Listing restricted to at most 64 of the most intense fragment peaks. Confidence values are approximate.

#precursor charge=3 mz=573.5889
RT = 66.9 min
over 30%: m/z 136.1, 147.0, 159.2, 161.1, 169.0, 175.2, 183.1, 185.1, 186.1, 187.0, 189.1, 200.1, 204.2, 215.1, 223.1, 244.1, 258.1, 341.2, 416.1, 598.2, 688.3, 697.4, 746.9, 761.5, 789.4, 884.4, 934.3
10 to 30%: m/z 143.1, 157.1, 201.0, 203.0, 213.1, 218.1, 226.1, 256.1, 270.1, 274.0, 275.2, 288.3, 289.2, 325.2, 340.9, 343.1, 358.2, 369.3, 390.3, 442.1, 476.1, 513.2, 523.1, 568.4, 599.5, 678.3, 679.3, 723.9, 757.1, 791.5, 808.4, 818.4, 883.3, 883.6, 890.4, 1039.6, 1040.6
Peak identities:
a2+ 161.1
b2+ 189.1
y6+ 598.2
W immonium 159.2
y1+ 147.0
y2+ 204.2
y7+ 697.4
y4+ 390.3
y8+ 883.6
y7-H2O+ 679.3
b8++ 369.3
y10+ 1039.6
y8++ 442.1
Top hit: GMEGSSMGVWVAHGEGK
ID confidence: confident
Other candidates: none
Elemental formula: C72H111N21O24S2; Calculated mass: 1717.7552 Da; Explained intensity: 24%; Backbone bonds with an ion: 9 of 16; Protein match: phosphoribosylformylglycinamidine synthase (AB1Y20_008975, A0AB34K323); Residues: 1203-1219; Protein's organism: Prymnesium parvum; Observed mass: 1717.745 Da

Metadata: This one is from Prymnesium parvum. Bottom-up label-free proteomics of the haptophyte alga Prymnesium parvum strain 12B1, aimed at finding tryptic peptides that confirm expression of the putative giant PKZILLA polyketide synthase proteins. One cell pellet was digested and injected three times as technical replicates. Sample details: strain: 12B1; material: lyophilized cell pellet; extract: tryptic peptides (urea/SDS lysate). The protease used was trypsin. Acquisition details: instrument Orbitrap Fusion, fragmentation HCD. MS2 resolution: low (0.5 m/z tolerance).